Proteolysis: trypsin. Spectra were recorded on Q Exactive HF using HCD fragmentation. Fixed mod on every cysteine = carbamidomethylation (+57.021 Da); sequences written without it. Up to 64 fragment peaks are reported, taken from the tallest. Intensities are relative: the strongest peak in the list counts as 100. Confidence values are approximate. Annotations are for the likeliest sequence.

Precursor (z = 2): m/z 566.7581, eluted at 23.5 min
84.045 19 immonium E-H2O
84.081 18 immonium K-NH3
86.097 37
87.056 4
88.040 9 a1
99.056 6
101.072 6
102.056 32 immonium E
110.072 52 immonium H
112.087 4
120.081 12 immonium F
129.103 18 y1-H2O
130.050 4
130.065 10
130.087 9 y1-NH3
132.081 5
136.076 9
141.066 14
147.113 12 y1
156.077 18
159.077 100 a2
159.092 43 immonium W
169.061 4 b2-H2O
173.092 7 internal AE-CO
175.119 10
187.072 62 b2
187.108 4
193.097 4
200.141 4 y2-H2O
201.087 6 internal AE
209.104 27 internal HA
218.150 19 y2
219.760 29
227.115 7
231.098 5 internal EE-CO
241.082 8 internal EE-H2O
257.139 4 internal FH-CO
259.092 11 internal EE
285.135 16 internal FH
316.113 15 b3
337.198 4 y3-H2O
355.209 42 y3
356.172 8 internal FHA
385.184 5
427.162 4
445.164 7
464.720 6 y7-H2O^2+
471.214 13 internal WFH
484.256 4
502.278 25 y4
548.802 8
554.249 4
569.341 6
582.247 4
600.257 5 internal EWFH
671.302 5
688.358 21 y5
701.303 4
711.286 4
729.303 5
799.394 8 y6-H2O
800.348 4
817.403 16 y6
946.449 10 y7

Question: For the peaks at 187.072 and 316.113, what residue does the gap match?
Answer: Observed 129.041, residue mass 129.043, matched to glutamate (E).

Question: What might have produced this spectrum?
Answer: DAEEWFHAK
P(correct): 0.99
Alternatives: none close